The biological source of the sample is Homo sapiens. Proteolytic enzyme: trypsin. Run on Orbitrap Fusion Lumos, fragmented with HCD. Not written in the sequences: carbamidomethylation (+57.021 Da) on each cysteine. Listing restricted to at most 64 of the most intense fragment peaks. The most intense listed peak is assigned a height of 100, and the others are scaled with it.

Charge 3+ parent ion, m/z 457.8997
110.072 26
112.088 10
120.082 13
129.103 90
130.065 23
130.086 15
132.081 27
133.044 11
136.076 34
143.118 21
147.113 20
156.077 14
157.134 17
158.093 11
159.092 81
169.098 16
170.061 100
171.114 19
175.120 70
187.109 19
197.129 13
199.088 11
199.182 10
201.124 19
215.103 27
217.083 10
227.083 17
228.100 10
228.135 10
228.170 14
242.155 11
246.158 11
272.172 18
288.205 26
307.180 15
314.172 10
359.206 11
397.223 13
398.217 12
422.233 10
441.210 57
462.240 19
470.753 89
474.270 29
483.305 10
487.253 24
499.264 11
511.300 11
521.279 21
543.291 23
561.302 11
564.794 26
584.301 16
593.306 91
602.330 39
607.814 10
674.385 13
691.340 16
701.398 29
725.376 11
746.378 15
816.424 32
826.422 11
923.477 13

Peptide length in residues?
A total of 12 residues.

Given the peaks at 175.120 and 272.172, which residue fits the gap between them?
The spacing comes out at 97.052. That corresponds to proline (P), residue mass 97.053.

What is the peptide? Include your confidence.
WGSTPTEQGRPR (secure)

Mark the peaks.
m/z 593.31: y11^2
m/z 470.75: y8^2
m/z 159.09: Imm-W
m/z 175.12: y1
m/z 564.79: y10^2
m/z 521.28: y9^2
m/z 462.24: y8-NH3^2
m/z 272.17: y2
m/z 584.30: y11-H2O^2
m/z 307.18: y5^2
m/z 923.48: y8-NH3
m/z 826.42: y7-NH3
m/z 158.09: y1-NH3
m/z 725.38: y6-NH3
m/z 422.23: y7^2
m/z 112.09: Imm-R-NH3

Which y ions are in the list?
y1, y2, y5, y7, y8, y9, y10 and y11.

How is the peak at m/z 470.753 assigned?
The annotation at m/z 470.753 is y8^2, which stands for the last 8 residues (PTEQGRPR), charge 2+.

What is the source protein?
Triacylglycerol hydrolase DDHD2 (DDHD2, O94830), residues 181 to 192.

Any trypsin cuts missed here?
Missed cleavages: none.